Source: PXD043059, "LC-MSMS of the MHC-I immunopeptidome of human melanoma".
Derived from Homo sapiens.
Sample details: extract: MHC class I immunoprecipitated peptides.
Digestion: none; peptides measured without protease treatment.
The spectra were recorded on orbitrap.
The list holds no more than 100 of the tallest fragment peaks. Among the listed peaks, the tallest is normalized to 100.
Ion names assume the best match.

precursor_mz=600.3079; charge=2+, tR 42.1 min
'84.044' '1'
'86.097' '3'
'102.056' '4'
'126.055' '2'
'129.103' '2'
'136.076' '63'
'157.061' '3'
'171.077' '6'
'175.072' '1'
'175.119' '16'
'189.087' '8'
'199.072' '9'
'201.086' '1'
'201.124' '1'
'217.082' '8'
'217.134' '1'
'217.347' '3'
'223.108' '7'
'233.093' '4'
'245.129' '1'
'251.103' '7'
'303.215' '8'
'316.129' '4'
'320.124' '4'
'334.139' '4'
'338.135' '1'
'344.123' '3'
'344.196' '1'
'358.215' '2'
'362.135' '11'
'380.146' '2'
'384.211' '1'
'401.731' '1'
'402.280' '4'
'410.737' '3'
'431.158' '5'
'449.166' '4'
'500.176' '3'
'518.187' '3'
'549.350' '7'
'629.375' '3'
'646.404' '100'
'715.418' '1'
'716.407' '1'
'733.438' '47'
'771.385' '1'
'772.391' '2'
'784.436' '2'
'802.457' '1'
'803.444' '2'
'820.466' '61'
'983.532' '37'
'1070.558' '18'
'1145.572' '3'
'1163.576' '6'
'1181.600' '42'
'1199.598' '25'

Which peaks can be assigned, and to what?
* 175.12 = y1
* 303.22 = y2
* 402.28 = y3
* 549.35 = y4
* 646.40 = y5
* 733.44 = y6
* 820.47 = y7
* 410.74 = y7(2+)
* 983.53 = y8
* 1070.56 = y9
* 217.08 = b2
* 380.15 = b3
* 629.38 = y5-NH3
* 715.42 = y6-H2O
* 716.41 = y6-NH3
* 358.22 = y6-H2O(2+)
* 802.46 = y7-H2O
* 803.44 = y7-NH3
* 401.73 = y7-H2O(2+)
* 199.07 = b2-H2O
* 362.14 = b3-H2O
* 449.17 = b4-H2O
* 102.06 = a1
* 189.09 = a2
* 157.06 = internal-SS-H2O
* 175.07 = internal-SS
* 217.13 = internal-PF-CO
* 223.11 = internal-SY-CO
* 233.09 = internal-SY-H2O
* 245.13 = internal-PF
* 251.10 = internal-SY
* 320.12 = internal-SYS-H2O
* 338.14 = internal-SYS
* 344.20 = internal-PFV
* 84.04 = immonium E-H2O
* 136.08 = immonium Y

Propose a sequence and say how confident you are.
#1 ESYSSPFVKR - 99%

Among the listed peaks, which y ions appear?
y1, y2, y3, y4, y5, y6, y7, y8 and y9.

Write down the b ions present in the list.
b2 and b3.

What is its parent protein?
Sterile alpha motif domain-containing protein 9 (SAMD9, Q5K651), residues 699 to 708.

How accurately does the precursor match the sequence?
Expected m/z 600.3064; deviation +2.5 ppm.